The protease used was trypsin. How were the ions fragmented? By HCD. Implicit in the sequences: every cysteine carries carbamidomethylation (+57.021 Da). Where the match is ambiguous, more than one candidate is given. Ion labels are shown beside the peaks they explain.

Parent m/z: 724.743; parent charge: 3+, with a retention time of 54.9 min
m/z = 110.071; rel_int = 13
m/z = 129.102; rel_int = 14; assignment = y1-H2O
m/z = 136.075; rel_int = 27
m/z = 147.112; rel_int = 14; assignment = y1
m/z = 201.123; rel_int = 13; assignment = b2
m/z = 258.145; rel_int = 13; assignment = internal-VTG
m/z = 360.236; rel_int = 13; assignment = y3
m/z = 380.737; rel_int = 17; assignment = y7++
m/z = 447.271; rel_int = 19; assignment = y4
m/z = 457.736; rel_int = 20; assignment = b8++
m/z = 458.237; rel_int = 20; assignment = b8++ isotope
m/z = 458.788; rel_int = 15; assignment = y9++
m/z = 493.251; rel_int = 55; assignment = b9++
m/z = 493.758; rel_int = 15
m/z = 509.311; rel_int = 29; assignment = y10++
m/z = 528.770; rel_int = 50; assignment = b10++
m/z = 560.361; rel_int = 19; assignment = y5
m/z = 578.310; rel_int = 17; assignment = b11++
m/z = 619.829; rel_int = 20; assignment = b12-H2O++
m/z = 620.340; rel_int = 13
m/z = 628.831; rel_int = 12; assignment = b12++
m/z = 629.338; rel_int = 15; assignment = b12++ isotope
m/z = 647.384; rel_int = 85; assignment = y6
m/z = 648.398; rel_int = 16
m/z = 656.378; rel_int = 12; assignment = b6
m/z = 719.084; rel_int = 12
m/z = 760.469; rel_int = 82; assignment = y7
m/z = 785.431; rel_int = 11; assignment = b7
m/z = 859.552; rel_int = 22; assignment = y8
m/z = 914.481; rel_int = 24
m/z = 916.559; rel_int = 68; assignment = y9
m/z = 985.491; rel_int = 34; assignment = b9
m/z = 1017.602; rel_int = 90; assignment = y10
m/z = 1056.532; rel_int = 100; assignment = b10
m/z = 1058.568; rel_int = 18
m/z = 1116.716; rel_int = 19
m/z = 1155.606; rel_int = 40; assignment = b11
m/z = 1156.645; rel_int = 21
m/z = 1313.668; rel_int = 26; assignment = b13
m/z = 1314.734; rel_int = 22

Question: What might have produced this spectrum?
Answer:
  SLDRALEEAAVTGVLSLSGRK: 0.90